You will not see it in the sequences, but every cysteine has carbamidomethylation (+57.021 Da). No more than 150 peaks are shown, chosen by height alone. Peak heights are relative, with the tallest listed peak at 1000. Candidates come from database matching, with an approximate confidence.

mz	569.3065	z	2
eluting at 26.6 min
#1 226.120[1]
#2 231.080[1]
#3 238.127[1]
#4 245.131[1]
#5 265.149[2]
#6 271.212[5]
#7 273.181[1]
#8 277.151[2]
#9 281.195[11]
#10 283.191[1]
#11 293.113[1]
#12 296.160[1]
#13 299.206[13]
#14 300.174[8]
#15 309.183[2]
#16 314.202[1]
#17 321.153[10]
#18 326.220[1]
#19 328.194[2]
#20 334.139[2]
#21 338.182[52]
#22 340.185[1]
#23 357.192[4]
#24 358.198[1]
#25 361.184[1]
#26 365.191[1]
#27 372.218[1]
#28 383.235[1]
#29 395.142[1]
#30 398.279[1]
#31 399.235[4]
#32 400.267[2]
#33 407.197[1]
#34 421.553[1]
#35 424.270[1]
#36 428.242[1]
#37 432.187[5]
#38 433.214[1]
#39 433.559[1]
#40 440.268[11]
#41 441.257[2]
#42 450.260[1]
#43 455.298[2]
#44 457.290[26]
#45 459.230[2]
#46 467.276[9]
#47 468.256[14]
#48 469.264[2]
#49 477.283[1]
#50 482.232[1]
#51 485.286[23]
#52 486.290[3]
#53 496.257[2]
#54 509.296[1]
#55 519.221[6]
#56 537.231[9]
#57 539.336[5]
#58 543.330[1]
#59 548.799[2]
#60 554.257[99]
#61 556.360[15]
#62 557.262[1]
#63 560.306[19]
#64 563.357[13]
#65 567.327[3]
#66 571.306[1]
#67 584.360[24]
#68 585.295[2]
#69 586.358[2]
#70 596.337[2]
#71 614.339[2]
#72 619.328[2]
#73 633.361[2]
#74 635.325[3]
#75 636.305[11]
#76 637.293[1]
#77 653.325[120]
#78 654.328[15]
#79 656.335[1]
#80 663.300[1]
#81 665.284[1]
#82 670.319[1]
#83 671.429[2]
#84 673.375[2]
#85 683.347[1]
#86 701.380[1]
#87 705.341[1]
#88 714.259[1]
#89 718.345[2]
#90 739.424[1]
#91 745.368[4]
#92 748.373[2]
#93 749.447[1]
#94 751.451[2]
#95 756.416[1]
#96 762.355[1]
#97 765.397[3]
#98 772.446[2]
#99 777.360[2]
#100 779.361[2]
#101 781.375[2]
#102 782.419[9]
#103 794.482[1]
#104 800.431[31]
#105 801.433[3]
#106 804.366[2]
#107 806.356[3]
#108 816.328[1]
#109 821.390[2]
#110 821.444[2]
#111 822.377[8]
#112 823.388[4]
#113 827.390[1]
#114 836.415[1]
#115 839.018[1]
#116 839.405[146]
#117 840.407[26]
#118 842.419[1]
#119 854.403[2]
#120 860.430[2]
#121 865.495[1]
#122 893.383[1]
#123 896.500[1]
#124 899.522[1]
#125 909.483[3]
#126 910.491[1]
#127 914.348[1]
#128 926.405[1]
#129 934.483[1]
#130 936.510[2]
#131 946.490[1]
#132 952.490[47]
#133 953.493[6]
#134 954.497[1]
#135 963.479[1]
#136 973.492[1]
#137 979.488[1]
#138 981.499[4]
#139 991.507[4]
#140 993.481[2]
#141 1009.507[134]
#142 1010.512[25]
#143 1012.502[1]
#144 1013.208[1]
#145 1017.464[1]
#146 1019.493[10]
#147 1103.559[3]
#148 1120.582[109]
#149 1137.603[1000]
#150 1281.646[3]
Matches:
1) KGLWVSEYR	0.99
Precursor error: +0.5 ppm
Matched intensity: 86%
Backbone bonds with an ion: 6 of 8
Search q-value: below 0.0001
Protein match: Uncharacterized protein (SAMN05444388_11124, A0A1M5T826)
Residues: 240-248
Organism: Flavobacterium johnsoniae
Measured neutral mass: 1136.598 Da
Order taken from the database: S6-E7, Y8-R9
Peaks accounted for:
| m/z | ion |
|---|---|
| 1137.603 | prec |
| 839.405 | y6 |
| 1009.507 | y8 |
| 653.325 | y5 |
| 554.257 | y4 |
| 338.182 | y2 |
| 952.490 | y7 |
| 800.431 | b7 |
| 457.290 | a4 |
| 840.407 | y6+i |
| 1010.512 | y8+i |
| 584.360 | b5 |
| 485.286 | b4 |
| 560.306 | prec-H2O²⁺ |
| 654.328 | y5+i |
| 556.360 | a5 |
| 468.256 | b4-NH3 |
| 299.206 | b3 |
| 636.305 | y5-NH3 |
| 281.195 | b3-H2O |
| 321.153 | y2-NH3 |
| 537.231 | y4-NH3 |
| 782.419 | b7-H2O |
| 467.276 | b4-H2O |
| 822.377 | y6-NH3 |
| 953.493 | y7+i |
| 271.212 | a3 |
| 357.192 | internal-GLW |
| 991.507 | y8-H2O |
| 801.433 | b7+i |
| 486.290 | b4+i |
| 567.327 | b5-NH3 |
| 821.390 | y6-H2O |
| 496.257 | y8-H2O²⁺ |
| 469.264 | b4-NH3+i |
| 934.483 | y7-H2O |
| 358.198 | internal-GLW+i |
| 954.497 | y7+2i |

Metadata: Sampled organism(s): Flavobacterium johnsoniae. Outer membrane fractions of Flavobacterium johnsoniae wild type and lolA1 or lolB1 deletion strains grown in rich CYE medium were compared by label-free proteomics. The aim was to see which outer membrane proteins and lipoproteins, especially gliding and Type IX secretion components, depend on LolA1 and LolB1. Protease used: trypsin. Measurements were performed with timsTOF Pro as the instrument.